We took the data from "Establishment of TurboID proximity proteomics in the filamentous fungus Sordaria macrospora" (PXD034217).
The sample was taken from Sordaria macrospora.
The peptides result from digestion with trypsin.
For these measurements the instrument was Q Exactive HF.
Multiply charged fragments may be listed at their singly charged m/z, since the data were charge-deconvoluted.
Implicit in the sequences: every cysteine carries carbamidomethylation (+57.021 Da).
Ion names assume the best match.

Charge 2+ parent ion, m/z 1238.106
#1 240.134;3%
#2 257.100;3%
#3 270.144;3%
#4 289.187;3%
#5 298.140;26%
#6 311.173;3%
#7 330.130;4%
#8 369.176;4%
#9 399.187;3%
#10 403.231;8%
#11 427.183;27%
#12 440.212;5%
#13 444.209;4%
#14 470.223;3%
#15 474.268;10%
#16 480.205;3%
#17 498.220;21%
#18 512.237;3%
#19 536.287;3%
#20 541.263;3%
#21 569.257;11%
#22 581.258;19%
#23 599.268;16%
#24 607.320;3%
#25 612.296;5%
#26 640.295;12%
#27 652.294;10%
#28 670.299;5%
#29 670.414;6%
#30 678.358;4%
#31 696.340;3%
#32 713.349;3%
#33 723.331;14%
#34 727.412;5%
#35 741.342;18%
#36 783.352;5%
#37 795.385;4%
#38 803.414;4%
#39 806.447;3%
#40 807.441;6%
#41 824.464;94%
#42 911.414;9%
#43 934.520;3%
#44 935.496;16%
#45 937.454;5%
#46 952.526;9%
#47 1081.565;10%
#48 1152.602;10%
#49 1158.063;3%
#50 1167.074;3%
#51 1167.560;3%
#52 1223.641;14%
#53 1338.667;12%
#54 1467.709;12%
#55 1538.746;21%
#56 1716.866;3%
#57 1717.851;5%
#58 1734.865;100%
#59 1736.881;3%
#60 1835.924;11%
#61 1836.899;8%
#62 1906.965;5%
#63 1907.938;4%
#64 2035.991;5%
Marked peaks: y3 +AAK = 289.19, y4 +N = 403.23, y5 +A = 474.27, y8 +GPV = 727.41, y9 +P = 824.46, y10 +Q = 952.53, y11 +E = 1081.57, y12 +A = 1152.60, y13 +A = 1223.64, y14 +D = 1338.67, y15 +E = 1467.71, y16 +A = 1538.75, y18 +PV = 1734.87, y19 +T = 1835.92, y20 +A = 1906.97, y21 +E = 2035.99, y24^2 +PAE = 1167.07, b3 +AAP = 240.13, b4 +A = 311.17, b5 +E = 440.21, b6 +E = 569.26, b7 +A = 640.30, b8 +T = 741.34, y9-NH3 = 807.44, y10-NH3 = 935.50, y18-H2O = 1716.87, y18-NH3 = 1717.85, y24-H2O^2 = 1158.06, b8-H2O = 723.33, a6 = 541.26, a7 = 612.30, a8 = 713.35, internal ATP = 270.14, internal PAE = 298.14, internal AEE = 330.13, internal APAE = 369.18, internal EATP = 399.19, internal PAEE = 427.18, internal PAEEA = 498.22, internal PVAED = 512.24, internal PGPVAN = 536.29, internal PAEEAT = 599.27
Top hit: AAPAEEATPVAEDAAEQPGPVANAAK
Certainty: 99%
Formula: C105H167N29O40; Calculated monoisotopic mass: 2474.1925 Da; Bond coverage: 19 of 25; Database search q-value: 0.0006; Taxon: Sordaria macrospora; Observed mass: 2474.197 Da; Residues the ladder does not order: P9-V10, G19-V21, A24-K26